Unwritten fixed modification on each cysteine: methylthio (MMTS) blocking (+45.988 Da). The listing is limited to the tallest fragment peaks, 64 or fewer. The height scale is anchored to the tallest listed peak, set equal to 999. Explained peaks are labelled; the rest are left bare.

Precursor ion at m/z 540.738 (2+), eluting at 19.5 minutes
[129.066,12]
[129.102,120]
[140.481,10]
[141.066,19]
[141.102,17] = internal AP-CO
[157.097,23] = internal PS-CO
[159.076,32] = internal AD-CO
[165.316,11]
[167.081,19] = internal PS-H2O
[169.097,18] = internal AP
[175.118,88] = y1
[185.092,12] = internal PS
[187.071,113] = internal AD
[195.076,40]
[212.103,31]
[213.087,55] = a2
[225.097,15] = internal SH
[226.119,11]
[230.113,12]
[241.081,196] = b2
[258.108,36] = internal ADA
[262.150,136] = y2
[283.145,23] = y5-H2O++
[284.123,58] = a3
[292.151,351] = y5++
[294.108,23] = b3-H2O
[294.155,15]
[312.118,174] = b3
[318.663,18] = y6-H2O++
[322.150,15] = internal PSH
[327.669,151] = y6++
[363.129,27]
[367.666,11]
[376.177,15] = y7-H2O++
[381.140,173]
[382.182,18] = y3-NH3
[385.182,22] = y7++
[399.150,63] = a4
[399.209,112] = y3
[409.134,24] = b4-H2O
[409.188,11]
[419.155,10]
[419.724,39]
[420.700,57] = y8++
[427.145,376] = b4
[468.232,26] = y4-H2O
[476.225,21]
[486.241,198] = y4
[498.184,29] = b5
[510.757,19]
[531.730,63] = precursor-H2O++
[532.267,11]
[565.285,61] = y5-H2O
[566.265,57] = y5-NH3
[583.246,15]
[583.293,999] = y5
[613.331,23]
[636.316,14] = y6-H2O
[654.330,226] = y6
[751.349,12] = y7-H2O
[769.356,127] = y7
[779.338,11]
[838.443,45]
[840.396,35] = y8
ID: (pyro)-QEADAPSHSR - secure
Modified residues: cyclisation to pyroglutamate on the N-terminus
Chemical formula: C43H65N15O18
Calculated mass: 1079.4632 Da
Matched intensity: 86%
Bonds covered: 8 of 9
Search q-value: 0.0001
Species: Marchantia polymorpha
Precursor neutral mass: 1079.461 Da

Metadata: The sample is from Marchantia polymorpha. The protease used was trypsin. Which instrument and fragmentation? Orbitrap Exploris 480 and HCD.